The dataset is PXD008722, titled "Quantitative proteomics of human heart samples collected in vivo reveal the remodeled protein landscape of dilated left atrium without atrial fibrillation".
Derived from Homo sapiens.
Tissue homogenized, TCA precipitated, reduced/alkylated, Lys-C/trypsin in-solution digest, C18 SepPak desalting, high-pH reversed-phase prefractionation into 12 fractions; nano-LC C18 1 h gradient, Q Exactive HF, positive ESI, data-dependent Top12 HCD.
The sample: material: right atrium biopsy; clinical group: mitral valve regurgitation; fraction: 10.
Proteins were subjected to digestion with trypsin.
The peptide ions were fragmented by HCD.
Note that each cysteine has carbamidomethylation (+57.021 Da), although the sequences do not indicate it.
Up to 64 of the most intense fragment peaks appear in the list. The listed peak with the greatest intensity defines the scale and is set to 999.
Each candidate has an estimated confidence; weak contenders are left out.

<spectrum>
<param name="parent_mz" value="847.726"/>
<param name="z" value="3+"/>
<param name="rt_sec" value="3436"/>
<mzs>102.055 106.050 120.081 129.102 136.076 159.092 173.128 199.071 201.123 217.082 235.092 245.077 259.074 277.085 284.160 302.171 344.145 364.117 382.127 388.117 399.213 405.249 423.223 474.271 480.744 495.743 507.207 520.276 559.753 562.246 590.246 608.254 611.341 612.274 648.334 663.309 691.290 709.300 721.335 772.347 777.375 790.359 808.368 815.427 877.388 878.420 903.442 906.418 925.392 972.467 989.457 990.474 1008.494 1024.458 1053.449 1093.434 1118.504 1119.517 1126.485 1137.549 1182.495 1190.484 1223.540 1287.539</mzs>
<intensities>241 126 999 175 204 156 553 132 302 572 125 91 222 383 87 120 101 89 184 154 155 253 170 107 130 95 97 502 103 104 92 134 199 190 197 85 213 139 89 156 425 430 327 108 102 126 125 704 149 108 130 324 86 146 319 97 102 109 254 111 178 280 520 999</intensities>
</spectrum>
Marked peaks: 106.050 is y1 +S, 235.092 is y2 +E, 382.127 is y3 +M(+15.99), 1093.434 is y9, 1190.484 is y10 +P, 1287.539 is y11 +P, 201.123 is b2 +SL, 302.171 is b3 +T, 709.300 is b6 +YDE, 808.368 is b7 +V, 1008.494 is b9 +IS, 217.082 is y2-H2O, 364.117 is y3-H2O, 1126.485 is y10-CH4SO, 1223.540 is y11-CH4SO, 284.160 is b3-H2O, 562.246 is b5-H2O, 691.290 is b6-H2O, 790.359 is b7-H2O, 903.442 is b8-H2O, 990.474 is b9-H2O, 1137.549 is b10-H2O, 173.128 is a2, 245.077 is int. DE, 259.074 is int. EM(+15.99)-H2O, 277.085 is int. EM(+15.99), 344.145 is int. DEV, 405.249 is int. PPPL, 423.223 is int. PPLD, 507.207 is int. YDEV, 520.276 is int. PPPLD, 648.334 is int. PPPLDQ, 102.055 is Imm-E, 120.081 is Imm-F, 136.076 is Imm-Y
Putative peptide: SLTYDEVISFVPPPLDQEEM(+15.99)ES
Conf.: 0.99
Other candidates: none
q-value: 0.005
Measured neutral mass: 2540.156 Da